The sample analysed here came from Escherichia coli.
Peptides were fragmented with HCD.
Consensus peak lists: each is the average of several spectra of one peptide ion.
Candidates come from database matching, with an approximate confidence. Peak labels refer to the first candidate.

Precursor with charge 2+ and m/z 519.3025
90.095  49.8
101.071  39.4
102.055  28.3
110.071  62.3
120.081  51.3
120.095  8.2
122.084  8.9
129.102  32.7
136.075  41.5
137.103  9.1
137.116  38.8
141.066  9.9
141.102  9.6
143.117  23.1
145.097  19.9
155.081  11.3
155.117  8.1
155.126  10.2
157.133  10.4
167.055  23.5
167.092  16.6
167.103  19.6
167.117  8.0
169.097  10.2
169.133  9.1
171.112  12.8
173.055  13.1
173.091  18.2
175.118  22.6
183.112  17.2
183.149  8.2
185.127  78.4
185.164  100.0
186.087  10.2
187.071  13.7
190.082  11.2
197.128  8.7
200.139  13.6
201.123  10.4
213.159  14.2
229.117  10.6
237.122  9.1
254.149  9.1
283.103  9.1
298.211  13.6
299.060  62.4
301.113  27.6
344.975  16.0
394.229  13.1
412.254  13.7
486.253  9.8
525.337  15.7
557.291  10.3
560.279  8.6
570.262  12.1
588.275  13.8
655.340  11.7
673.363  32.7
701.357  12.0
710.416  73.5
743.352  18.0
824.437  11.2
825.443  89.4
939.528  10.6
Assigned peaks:
m/z 185.127: y1+ +R[Label:13C(6)15N(4)]
m/z 298.211: y2+ +L
m/z 412.254: y3+ +N
m/z 525.337: y4+ +I
m/z 710.416: y6+ +GQ
m/z 825.443: y7+ +D
m/z 213.159: b2+ +VI
m/z 167.117: y1-H2O+
m/z 185.164: a2+
m/z 301.113: int DGQ
m/z 101.071: imm Q
Leading candidate: VIDGQINLR[Label:13C(6)15N(4)]
Probability: 99%
Mods: a heavy SILAC label on R9
Backbone bonds with an ion: 6 of 8
Order not shown by the fragments: V1-I2, G4-Q5